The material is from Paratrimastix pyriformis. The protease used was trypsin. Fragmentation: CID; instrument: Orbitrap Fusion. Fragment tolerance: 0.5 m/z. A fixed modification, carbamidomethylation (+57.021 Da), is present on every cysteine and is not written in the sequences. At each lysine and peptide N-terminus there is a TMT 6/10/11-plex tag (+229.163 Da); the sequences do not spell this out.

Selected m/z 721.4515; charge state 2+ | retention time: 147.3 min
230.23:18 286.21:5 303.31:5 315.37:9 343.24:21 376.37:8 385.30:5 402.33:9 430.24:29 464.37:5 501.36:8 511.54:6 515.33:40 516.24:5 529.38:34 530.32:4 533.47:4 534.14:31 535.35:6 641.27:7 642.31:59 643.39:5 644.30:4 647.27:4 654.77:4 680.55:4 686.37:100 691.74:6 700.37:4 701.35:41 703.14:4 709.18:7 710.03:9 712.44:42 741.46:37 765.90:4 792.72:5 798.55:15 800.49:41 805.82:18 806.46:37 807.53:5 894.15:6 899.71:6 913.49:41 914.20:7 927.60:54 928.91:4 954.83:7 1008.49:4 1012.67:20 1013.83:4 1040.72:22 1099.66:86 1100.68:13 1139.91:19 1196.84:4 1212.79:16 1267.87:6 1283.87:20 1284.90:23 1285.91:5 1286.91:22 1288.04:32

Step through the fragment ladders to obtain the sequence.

A precursor at m/z 721.4515 with charge 2+ means a neutral mass of 1440.888 Da.

The y-ion series, read from the C-terminus, with a start of 19.018 (water plus a proton):
y(n) 303.31: +284.29 = possibly F + H, or H + M(+15.99), or Q + R (order not shown)
y(n) 515.33: +212.02 = possibly D + P, or L/I + V (order not shown)
y(n) 701.35: +186.02 = possibly W, or A + D, or E + G, or S + V (order not shown)
y(n) 800.49: +99.14 = V
y(n) 913.49: +113.00 = L/I
y(n) 1012.67: +99.18 = V
y(n) 1099.66: +86.99 = S
MH+ minus the last y ion: 342.24 = L/I with the terminal +229.16

b ladder, read from the N-terminal end, beginning with a proton (1.007):
b1 343.24: +342.23 = L/I with the terminal +229.16
b2 430.24: +87.00 = S
b3 529.38: +99.14 = V
b4 642.31: +112.93 = L/I
b5 741.46: +99.15 = V
b6 798.55: +57.09 = G
b7 927.60: +129.05 = E
b8 1040.72: +113.12 = L/I
b9 1139.91: +99.19 = V
b10 1196.84: +56.93 = G
b11 1267.87: +71.03 = A
The whole peptide (MH+ - H2O) lies 156.02 above the last b ion, matching R

The peptide matched here is LSVLVGELVGAR; its mass is calculated as 1440.887 Da. The steps do not tell L from I, so the letters chosen there are not shown by the ladders.

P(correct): 0.99
Peak assignments:
y11 1099.66
b4 642.31
b7 927.60
precursor-H2O++ 712.44
y9 913.49
y7 701.35
y8 800.49
y5 515.33
b5 741.46
b3 529.38
b2 430.24
b8 1040.72
b1 343.24
y10 1012.67
b9 1139.91
b6 798.55
y11 M+1 1100.68
y4 or a2 402.33
a1 315.37
a3 501.36
b3-H2O 511.54
b11 1267.87
y3-NH3 286.21
y4-NH3 385.30
y3 303.31
b4 M+1 643.39
y5 M+1 516.24
b10 1196.84
y10 M+1 1013.83
b3 M+1 530.32